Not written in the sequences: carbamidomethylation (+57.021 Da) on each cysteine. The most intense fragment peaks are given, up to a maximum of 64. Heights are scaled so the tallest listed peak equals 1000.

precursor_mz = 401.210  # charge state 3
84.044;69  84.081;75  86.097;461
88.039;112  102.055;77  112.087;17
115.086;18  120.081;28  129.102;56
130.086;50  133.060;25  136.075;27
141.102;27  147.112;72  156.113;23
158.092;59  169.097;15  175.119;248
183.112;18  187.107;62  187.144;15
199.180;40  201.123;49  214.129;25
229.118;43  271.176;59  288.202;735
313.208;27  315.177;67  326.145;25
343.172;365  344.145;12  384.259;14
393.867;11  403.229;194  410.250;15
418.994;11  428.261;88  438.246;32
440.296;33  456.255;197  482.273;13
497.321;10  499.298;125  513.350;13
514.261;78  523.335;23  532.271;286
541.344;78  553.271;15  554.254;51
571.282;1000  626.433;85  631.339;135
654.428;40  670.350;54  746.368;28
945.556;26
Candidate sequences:
#1 RGEIDVEDLR: 0.99
Modifications: none; Molecular formula: C49H84N16O19; Theoretical neutral mass: 1200.6099 Da; Explained intensity: 81%; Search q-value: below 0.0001; Order taken from the database: R1-G2
Annotation:
571.282	b5
288.202	y2
86.097	L/I immonium
343.172	b3
532.271	y4
175.119	y1
456.255	b4
403.229	y3
631.339	y5
88.039	D immonium
428.261	a4
514.261	y4-H2O
102.055	E immonium
84.044	E-H2O immonium
315.177	a3
158.092	y1-NH3
271.176	y2-NH3
670.350	b6
554.254	b5-NH3
201.123	int. ID-CO
229.118	int. ID
438.246	b4-H2O
746.368	y6
214.129	b2
326.145	b3-NH3
112.087	R-NH3 immonium
553.271	b5-H2O
344.145	int. DVE

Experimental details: The specimen is from Schistosoma mansoni. The protein sample was treated with trypsin for digestion. MS used: Q Exactive HF.